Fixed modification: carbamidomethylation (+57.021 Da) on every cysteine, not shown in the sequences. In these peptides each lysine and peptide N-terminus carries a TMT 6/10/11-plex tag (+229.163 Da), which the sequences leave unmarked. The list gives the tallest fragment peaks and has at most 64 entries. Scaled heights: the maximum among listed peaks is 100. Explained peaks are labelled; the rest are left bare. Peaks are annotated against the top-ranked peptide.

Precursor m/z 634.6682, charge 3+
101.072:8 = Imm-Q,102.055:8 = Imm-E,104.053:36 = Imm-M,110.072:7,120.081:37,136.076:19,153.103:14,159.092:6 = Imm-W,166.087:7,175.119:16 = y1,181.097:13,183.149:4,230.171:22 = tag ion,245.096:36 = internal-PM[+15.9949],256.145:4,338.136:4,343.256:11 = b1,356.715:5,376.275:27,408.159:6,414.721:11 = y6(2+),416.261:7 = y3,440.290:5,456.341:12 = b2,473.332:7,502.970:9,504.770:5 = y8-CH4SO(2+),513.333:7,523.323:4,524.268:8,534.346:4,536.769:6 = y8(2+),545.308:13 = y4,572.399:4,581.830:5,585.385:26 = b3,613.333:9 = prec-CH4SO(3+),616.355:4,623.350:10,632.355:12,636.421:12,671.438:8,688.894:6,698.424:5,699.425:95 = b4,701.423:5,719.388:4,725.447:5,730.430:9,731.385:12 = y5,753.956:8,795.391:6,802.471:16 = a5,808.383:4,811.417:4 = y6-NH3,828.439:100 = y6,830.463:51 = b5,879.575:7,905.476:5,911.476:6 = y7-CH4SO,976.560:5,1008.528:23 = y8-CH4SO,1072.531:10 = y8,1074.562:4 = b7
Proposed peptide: LLENMPM[+15.9949]PWEQIR
Match probability: 0.99
Mods: oxidation on M7; Monoisotopic mass: 1900.9742 Da; Precursor mass error: +4.5 ppm; Backbone bonds with an ion: 10 of 12; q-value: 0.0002; Protein match: Pre-mRNA-processing-splicing factor 8 (Prpf8, G3V6H2); Position in protein: 102-114

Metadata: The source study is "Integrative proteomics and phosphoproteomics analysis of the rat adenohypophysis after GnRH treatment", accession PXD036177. Species sampled: Rattus norvegicus. Recorded for this sample: material: adenohypophysis; multiplexed conditions: negative control and GnRH (gonadorelin) treated. Proteins were digested with trypsin. Acquired on Q Exactive HF with HCD.